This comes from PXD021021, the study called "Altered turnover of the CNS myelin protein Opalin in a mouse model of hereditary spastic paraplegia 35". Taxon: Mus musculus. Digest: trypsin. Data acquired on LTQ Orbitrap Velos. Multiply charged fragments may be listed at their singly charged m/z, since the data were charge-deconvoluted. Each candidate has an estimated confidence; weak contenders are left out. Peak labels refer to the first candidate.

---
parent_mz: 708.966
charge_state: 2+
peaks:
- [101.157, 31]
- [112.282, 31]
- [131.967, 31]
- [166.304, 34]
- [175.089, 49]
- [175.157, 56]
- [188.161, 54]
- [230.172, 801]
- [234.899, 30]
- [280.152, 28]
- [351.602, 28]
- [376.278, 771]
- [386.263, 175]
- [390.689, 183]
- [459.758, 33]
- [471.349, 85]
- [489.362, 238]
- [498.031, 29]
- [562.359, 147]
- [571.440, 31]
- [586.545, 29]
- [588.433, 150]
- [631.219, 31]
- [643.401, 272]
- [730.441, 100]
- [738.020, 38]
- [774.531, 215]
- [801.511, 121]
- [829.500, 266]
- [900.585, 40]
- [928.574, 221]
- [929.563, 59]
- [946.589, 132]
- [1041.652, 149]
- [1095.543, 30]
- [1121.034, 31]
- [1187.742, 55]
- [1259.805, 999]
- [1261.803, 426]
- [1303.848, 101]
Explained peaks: {"376.278": "y1", "489.362": "y2", "588.433": "y3", "774.531": "y5", "946.589": "y7", "1303.848": "y8", "471.349": "b2", "643.401": "b4", "730.441": "b5", "829.500": "b6", "928.574": "b7", "1041.652": "b8", "929.563": "y7-17", "801.511": "a6", "230.172": "whole tag"}
ID: LK(+229.16)GDSVVLK(+229.16) [confident]
PTMs: a TMT 6/10/11-plex tag on K2 and a TMT 6/10/11-plex tag on K9
Chemical formula: C59[13C]8H119N13[15N]2O17
Calculated monoisotopic mass: 1415.9117 Da
Intensity explained: 58%
Bond coverage: 7 of 8
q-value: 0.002
From protein: Immunoglobulin superfamily member 8 (Igsf8, Q8R366)
Measured neutral mass: 1415.917 Da
Residues whose order the peaks leave open: G3-D4